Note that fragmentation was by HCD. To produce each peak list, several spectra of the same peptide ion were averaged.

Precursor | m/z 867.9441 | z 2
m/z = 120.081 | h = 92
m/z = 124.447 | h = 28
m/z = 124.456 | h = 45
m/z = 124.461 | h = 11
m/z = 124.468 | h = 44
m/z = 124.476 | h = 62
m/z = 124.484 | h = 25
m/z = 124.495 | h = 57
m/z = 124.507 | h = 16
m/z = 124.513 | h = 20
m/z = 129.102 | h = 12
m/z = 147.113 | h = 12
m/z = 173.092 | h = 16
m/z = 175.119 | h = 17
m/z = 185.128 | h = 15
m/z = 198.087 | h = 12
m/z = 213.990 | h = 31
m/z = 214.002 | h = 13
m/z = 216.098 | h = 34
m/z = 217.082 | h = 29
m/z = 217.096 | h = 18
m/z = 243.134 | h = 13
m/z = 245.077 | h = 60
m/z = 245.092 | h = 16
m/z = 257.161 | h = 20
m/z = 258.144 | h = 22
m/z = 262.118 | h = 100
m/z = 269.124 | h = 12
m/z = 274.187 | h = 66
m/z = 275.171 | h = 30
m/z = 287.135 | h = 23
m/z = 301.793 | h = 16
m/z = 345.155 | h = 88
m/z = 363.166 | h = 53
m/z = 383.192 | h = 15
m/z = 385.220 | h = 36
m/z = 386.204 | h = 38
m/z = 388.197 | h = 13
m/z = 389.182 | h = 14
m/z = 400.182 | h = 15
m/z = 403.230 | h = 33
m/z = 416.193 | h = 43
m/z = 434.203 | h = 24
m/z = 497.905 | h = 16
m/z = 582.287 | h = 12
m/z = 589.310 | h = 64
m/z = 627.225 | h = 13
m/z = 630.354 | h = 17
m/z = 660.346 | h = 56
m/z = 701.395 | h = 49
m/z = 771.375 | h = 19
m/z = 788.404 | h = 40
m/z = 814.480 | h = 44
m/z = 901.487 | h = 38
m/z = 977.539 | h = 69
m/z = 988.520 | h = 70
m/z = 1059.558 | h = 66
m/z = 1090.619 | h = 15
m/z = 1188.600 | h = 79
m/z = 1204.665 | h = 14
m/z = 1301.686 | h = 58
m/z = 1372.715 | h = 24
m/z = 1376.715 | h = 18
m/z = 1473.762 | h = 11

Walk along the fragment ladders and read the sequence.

A neutral mass of 1733.874 Da follows from the precursor at m/z 867.9441 with charge 2+.

The y series is read from the C-terminus and starts from water plus a proton (19.018):
y1 147.113: +128.095 = K
y2 275.171: +128.058 = Q
y3 403.230: +128.059 = Q
y4 589.310: +186.080 = W
y5 660.346: +71.036 = A
y6 788.404: +128.058 = Q
y7 901.487: +113.083 = L/I
y8 988.520: +87.033 = S
y9 1059.558: +71.038 = A
y10 1188.600: +129.042 = E
y11 1301.686: +113.086 = L/I
y12 1372.715: +71.029 = A
y13 1473.762: +101.047 = T
Remainder from the last y ion to MH+: 261.12 = a gap that could be F + N

b ladder (N-terminus first), start = proton (1.007):
b2 262.118: +261.111 = a gap that could be F + N
b3 363.166: +101.048 = T
b4 434.203: +71.037 = A

The steps fix <gap 261.111>TALEASLQAWQQK, where a mass stands for residues that they leave open. Read L as L or I.

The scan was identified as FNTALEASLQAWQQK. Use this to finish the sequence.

- FN: calculated 261.111, observed 261.111
Whole peptide: calculated 1733.874 Da, measured 1733.874.

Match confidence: confident
Fragment annotation: 147.113 -> y1+, 275.171 -> y2+, 403.230 -> y3+, 589.310 -> y4+, 660.346 -> y5+, 788.404 -> y6+, 901.487 -> y7+, 988.520 -> y8+, 1059.558 -> y9+, 1188.600 -> y10+, 1301.686 -> y11+, 1372.715 -> y12+, 1473.762 -> y13+, 262.118 -> b2+, 363.166 -> b3+, 434.203 -> b4+, 129.102 -> y1-H2O+, 257.161 -> y2-H2O+, 258.144 -> y2-NH3+, 385.220 -> y3-H2O+, 386.204 -> y3-NH3+, 771.375 -> y6-NH3+, 245.092 -> b2-NH3+, 345.155 -> b3-H2O+, 416.193 -> b4-H2O+, 173.092 -> int. TA, 185.128 -> int. AL, 198.087 -> int. NT-H2O, 216.098 -> int. NT, 243.134 -> int. LE, 269.124 -> int. NTA-H2O, 287.135 -> int. NTA, 120.081 -> immonium F